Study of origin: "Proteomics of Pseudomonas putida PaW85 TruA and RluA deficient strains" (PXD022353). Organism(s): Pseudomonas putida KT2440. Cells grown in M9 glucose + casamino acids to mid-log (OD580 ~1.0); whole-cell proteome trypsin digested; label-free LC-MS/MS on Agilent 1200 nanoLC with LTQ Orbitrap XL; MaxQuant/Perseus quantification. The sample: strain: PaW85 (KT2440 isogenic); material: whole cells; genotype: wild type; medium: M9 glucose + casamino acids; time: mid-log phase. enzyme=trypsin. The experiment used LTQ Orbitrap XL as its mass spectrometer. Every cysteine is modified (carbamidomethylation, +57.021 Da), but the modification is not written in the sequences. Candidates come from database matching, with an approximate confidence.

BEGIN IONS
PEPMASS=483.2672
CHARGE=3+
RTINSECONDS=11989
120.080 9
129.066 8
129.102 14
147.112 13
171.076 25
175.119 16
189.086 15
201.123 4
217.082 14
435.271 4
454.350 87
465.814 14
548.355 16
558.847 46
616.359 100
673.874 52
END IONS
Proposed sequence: TDDADRLILLFR
Certainty: firm
Modifications: none
Formula: C64H106N18O20
Theoretical neutral mass: 1446.7831 Da
Explained intensity: 65%
Taxon: Pseudomonas putida
Order not fixed by the main ion series: A4-D5, R6-I8, L10-F11
Fragment assignments:
| m/z | ion |
|---|---|
| 120.08 | Imm-F |
| 175.12 | y1 |
| 189.09 | a2 |
| 217.08 | b2 |
| 435.27 | y3 |
| 465.81 | y7 2+ |
| 548.36 | y4 |
| 558.85 | y9 2+ |
| 616.36 | y10 2+ |
| 673.87 | y11 2+ |